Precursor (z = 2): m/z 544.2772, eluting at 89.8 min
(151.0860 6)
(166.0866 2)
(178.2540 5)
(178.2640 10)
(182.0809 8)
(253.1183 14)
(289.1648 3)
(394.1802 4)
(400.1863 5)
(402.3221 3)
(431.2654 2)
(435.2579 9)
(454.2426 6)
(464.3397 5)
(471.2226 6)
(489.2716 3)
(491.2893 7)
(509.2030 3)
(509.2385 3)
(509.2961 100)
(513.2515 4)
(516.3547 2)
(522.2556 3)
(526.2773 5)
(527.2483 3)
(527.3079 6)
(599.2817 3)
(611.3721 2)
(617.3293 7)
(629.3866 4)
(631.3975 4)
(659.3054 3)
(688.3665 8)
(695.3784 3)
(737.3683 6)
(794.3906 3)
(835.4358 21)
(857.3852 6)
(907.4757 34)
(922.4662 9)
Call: VLFEQAFSF (confident)
Elemental formula: C54H74N10O14
Monoisotopic mass: 1086.5386 Da
Intensity explained: 25%
Bonds covered: 5 of 8
Observed mass: 1086.540 Da
Order taken from the database: V1-E4
Marked peaks: y1 at 166.0866, y2 at 253.1183, y3 at 400.1863, y4 at 471.2226, y5 at 599.2817, b4 at 489.2716, b5 at 617.3293, b6 at 688.3665, b7 at 835.4358, b8 at 922.4662, y7-H2O at 857.3852
Looks chimeric with: VFM[Oxidation]FPVGLY (2+), giving y1 at 182.0809, b3 at 394.1802, y6 at 695.3784, b6 at 737.3683, b7 at 794.3906, b8 at 907.4757

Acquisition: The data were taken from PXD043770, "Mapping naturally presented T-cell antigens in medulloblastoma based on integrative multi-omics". The biological material was derived from Homo sapiens. Sample details: material: brain tumor tissue; clinical group: medulloblastoma; extract: HLA class I immunoprecipitation (W6/32). The experiment did not involve protease digestion of the sample. Instrument and fragmentation method: Orbitrap Fusion Lumos, CID.